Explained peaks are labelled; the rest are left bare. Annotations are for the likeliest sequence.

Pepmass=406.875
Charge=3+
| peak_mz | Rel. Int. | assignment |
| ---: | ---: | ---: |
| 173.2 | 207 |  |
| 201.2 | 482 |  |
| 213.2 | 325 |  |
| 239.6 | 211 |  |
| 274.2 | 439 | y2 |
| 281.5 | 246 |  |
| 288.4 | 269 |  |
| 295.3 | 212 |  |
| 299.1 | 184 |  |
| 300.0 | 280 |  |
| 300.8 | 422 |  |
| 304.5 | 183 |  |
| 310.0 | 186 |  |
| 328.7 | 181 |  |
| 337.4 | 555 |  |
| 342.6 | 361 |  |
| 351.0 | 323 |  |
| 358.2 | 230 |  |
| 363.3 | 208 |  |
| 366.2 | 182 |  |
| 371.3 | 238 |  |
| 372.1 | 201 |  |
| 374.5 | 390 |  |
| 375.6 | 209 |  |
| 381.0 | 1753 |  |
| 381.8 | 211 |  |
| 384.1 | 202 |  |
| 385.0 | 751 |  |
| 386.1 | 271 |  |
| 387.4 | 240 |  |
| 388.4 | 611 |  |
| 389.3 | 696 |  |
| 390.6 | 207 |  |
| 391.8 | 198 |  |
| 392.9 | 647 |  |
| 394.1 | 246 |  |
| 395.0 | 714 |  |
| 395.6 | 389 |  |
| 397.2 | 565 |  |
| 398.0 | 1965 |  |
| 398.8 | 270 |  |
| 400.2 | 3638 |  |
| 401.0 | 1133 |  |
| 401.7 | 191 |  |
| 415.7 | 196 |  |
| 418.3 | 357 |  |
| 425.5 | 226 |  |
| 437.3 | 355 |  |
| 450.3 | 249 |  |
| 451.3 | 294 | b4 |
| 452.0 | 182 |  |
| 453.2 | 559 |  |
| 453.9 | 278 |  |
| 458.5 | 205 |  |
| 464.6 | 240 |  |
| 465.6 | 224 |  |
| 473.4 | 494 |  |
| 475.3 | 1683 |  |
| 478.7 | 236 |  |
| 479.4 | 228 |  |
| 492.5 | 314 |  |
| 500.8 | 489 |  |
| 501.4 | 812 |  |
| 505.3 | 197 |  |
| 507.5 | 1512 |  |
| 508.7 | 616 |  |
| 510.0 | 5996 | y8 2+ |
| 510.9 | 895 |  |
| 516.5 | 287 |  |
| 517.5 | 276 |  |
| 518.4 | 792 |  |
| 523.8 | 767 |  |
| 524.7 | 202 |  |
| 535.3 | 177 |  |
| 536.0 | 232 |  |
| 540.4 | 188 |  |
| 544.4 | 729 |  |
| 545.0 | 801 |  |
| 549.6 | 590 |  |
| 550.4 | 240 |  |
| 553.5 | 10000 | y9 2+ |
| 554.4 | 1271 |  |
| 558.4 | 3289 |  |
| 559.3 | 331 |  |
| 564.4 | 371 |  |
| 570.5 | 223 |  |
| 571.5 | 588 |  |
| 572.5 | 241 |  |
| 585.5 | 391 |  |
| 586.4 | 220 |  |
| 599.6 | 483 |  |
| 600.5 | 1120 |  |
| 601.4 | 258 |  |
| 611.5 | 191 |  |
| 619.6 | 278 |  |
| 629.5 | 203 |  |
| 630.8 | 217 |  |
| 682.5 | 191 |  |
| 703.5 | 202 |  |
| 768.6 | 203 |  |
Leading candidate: LSLHSYDEVR (good, 95%)
PTMs: none | Calculated mass: 1217.6041 Da | Intensity explained: 26% | Bond coverage: 4 of 9 | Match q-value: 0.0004 | Measured neutral mass: 1217.603 Da

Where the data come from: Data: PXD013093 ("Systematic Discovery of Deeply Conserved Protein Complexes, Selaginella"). Sample: Selaginella moellendorffii. Conditions of this sample: run type: fraction series; material: green tissue; extract: native protein extract, size exclusion chromatography; fraction: SEC fraction 05. Digestion protease: trypsin. Tandem mass spectra were obtained on Orbitrap Fusion Lumos. MS2 resolution: low (0.5 m/z tolerance).